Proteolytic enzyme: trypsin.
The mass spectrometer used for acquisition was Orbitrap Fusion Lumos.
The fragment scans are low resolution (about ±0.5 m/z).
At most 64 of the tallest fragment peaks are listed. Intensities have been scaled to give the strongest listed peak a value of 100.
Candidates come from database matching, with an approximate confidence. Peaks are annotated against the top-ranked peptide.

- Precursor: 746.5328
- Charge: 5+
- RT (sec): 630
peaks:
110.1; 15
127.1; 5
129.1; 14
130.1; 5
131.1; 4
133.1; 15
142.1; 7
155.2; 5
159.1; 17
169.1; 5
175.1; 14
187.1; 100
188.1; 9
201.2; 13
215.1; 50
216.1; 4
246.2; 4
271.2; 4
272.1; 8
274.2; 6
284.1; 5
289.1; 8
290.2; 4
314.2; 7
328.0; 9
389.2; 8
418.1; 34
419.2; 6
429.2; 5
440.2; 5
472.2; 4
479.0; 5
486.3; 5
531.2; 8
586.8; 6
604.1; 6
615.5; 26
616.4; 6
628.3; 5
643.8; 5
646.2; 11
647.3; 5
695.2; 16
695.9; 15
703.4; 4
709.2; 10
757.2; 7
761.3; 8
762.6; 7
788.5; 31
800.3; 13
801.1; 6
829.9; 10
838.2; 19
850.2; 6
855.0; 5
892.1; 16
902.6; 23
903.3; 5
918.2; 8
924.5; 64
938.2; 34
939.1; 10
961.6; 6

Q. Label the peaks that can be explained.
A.
ion	m/z
a2+	187.1
y24+++	924.5
b2+	215.1
y16++	938.2
y3+	418.1
y13++	788.5
y11++	615.5
y15++	902.6
y14++	838.2
Imm-W	159.1
y23+++	892.1
Imm-H	110.1
y1+	175.1
y7+	800.3
y18+++	709.2
y21+++	829.9
b3+	314.2
y10++	586.8
y3+ isotope	419.2
y7+ isotope	801.1
y5+	604.1
b4+	429.2
y6+	703.4

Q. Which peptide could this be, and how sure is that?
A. DVVDLC[Carbamidomethyl]KEPGESDC[Carbamidomethyl]HLAEVWC[Carbamidomethyl]GSERPVADNER (prob. 99%)